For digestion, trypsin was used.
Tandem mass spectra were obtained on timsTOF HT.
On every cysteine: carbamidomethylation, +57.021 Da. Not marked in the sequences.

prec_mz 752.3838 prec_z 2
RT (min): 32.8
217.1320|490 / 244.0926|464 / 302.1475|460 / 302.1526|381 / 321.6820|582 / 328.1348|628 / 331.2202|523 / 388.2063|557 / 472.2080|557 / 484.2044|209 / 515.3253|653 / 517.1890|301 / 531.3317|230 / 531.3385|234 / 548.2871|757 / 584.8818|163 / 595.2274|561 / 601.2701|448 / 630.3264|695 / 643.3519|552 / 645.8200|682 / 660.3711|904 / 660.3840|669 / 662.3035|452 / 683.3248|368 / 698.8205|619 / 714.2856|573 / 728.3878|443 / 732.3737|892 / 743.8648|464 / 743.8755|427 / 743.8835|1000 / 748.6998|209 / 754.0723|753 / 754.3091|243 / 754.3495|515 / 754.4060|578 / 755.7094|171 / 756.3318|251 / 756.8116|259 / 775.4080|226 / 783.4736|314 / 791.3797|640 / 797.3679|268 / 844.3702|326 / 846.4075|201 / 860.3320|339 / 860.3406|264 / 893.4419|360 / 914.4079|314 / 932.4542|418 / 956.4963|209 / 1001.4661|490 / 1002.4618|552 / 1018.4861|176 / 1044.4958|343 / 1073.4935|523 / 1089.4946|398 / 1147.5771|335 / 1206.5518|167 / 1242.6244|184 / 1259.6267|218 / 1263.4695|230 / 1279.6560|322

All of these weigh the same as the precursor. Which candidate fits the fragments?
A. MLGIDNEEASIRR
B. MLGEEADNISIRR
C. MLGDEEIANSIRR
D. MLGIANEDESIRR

Result: D, MLGIANEDESIRR.

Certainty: secure
Explained peaks:
y11^2+: 630.3264
y5: 660.3840
y6^2+: 388.2063
y5-NH3: 643.3519
y8-NH3 isotope: 1002.4618
y2: 331.2202
y8-NH3: 1001.4661
precursor-NH3^2+: 743.8648
b3: 302.1526
b8: 844.3702
y4: 531.3385
y6: 775.4080
y11: 1259.6267
y11-NH3: 1242.6244
y8: 1018.4861